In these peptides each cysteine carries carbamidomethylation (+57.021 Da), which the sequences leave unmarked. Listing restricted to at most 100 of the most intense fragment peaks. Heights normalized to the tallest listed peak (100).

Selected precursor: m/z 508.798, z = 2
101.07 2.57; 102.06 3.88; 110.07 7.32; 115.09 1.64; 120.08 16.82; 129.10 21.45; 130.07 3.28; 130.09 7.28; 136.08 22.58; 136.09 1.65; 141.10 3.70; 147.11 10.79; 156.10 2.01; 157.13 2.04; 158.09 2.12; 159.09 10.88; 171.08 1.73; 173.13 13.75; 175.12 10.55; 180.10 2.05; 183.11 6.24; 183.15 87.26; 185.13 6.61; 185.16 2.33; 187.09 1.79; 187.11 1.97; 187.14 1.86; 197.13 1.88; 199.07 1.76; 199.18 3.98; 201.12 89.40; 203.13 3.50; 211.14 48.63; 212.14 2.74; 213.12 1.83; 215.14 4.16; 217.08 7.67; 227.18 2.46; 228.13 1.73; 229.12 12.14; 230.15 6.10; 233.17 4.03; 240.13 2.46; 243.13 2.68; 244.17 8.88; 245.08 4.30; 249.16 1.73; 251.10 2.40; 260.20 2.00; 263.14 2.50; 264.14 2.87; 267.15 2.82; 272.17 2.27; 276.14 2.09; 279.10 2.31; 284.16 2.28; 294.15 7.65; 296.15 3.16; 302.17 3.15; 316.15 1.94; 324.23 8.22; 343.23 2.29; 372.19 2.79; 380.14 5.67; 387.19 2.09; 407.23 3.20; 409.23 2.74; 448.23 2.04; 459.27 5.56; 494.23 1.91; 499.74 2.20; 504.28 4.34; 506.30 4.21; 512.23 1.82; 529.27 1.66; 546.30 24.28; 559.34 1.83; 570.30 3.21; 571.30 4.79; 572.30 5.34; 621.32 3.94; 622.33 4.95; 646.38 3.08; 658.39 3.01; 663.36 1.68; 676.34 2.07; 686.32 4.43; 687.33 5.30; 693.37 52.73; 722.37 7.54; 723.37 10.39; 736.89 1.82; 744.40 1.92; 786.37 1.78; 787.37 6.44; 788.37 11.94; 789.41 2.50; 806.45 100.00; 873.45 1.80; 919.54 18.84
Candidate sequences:
  PILFSGNLR [0.99]
Chemical formula: C47H77N13O12
Theoretical neutral mass: 1015.5815 Da
Matched intensity: 46%
Neutral mass: 1015.581 Da
Assignments: 120.08 = imm. F; 158.09 = y1-NH3; 175.12 = y1; 183.15 = a2; 199.18 = internal IL-CO; 211.14 = b2; 227.18 = internal IL; 228.13 = internal NL; 324.23 = b3; 372.19 = internal SGNL; 459.27 = y4; 529.27 = y5-NH3; 546.30 = y5; 676.34 = y6-NH3; 693.37 = y6; 806.45 = y7; 919.54 = y8

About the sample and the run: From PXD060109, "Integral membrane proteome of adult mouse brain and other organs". The origin of the sample is Mus musculus. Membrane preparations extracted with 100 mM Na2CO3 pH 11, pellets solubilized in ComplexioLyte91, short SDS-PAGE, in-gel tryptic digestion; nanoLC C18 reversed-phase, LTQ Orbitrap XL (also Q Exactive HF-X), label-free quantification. Experimental condition: genotype: wild type; material: kidney; extract: integral membrane fraction (carbonate-extracted); time: adult. For digestion, trypsin was used.